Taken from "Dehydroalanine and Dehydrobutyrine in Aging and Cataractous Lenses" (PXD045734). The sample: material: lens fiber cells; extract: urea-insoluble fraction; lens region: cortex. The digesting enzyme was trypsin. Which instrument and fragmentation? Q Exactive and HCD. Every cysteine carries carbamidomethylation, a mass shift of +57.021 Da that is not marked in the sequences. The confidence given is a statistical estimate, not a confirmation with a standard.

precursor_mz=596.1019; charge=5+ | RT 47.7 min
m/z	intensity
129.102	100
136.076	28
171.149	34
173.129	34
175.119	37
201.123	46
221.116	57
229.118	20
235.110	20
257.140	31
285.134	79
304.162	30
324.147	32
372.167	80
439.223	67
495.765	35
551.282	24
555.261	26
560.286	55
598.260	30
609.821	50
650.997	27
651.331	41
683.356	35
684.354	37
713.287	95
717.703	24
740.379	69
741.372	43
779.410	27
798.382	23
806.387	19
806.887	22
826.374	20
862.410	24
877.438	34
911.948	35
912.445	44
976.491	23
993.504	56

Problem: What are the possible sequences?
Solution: HFSPEDLTVKVQDDFVEIHGKHNER
Probability correct: 99%
Lower-ranked matches: none found

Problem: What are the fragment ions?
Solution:
- y1, 175.119
- y2, 304.162
- y4, 555.261
- y5, 683.356
- y6, 740.379
- y7, 877.438
- y7²⁺, 439.223
- y8²⁺, 495.765
- y9²⁺, 560.286
- y10²⁺, 609.821
- y13²⁺, 798.382
- y14²⁺, 862.410
- y15²⁺, 911.948
- y16³⁺, 650.997
- y18³⁺, 717.703
- b2, 285.134
- b3, 372.167
- b4²⁺, 235.110
- b5, 598.260
- b6, 713.287
- b7, 826.374
- b14²⁺, 806.387
- y9-H2O²⁺, 551.282
- a2, 257.140
- internal-TV-CO, 173.129
- internal-TV, 201.123
- internal-DL, 229.118
- y16³⁺+i, 651.331
- b14²⁺+i, 806.887
- y15²⁺+i, 912.445

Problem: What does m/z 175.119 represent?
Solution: m/z: 175.119 | Ion: y1 | Description: the last residue (R), charge 1+

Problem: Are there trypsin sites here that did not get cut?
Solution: The enzyme failed to cut after K10 and K21, giving a count of 2.

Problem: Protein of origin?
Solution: Alpha-crystallin A chain (CRYAA, P02489), residues 79 to 103.